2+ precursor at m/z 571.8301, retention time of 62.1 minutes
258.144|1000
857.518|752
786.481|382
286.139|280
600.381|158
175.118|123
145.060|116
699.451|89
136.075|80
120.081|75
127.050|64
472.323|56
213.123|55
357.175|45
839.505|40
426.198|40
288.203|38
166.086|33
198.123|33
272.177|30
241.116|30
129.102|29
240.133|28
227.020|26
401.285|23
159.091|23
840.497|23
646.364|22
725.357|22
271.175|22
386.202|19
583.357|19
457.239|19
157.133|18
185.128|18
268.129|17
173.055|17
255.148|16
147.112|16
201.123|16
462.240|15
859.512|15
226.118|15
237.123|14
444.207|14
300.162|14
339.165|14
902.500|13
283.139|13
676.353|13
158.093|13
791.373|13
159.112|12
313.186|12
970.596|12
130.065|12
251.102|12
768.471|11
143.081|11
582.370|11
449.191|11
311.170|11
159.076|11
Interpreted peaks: 175.118 -> y1 | 288.203 -> y2 | 401.285 -> y3 | 472.323 -> y4 | 600.381 -> y5 | 699.451 -> y6 | 786.481 -> y7 | 857.518 -> y8 | 970.596 -> y9 | 173.055 -> b1 | 286.139 -> b2 | 357.175 -> b3 | 444.207 -> b4 | 158.093 -> y1-NH3 | 271.175 -> y2-NH3 | 583.357 -> y5-NH3 | 768.471 -> y7-H2O | 839.505 -> y8-H2O | 840.497 -> y8-NH3 | 268.129 -> b2-H2O | 339.165 -> b3-H2O | 426.198 -> b4-H2O | 145.060 -> a1 | 258.144 -> a2 | 157.133 -> internal-LA-CO | 159.076 -> internal-AS | 185.128 -> internal-LA | 313.186 -> internal-QAL | 386.202 -> internal-ASVQ
Putative peptide: [Carbamidomethyl]-DLASVQALLR
Match probability: 0.75
Lower-ranked matches: D[Carbamidomethyl]LASVQALLR [0.15]
Localization is not certain.
Species: Homo sapiens | Neutral mass: 1141.646 Da

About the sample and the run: The sample comes from Homo sapiens. Enzymatic digestion was performed using trypsin. Fragment spectra were generated by HCD and measured on Orbitrap Exploris 480.